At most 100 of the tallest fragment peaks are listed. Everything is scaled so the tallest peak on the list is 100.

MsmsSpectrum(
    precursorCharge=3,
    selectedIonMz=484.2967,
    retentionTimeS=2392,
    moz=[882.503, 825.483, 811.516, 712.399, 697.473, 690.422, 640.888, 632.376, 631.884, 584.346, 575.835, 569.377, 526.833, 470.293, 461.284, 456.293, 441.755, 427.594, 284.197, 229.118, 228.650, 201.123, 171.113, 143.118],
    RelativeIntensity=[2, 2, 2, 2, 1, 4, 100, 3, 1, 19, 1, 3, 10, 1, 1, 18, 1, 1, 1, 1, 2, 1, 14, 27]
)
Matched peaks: 456.293 -> y4, 228.650 -> y4++, 569.377 -> y5, 697.473 -> y6, 811.516 -> y7, 470.293 -> y8++, 526.833 -> y9++, 584.346 -> y10++, 640.888 -> y11++, 427.594 -> y11+++, 690.422 -> y12++, 171.113 -> b2, 284.197 -> b3, 882.503 -> b8, 441.755 -> b8++, 575.835 -> y10-NH3++, 631.884 -> y11-H2O++, 632.376 -> y11-NH3++, 143.118 -> a2, 201.123 -> internal LD-CO, 229.118 -> internal LD
Best candidate: AVLDLQNKLPLAR (confident)
Modifications: none | Calculated mass: 1449.8667 Da | Share of listed intensity explained: 98% | Backbone bonds with an ion: 9 of 12 | Precursor neutral mass: 1449.868 Da

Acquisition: The sample: run type: standard. For these spectra the fragmentation method was HCD. Source: synthetic peptides.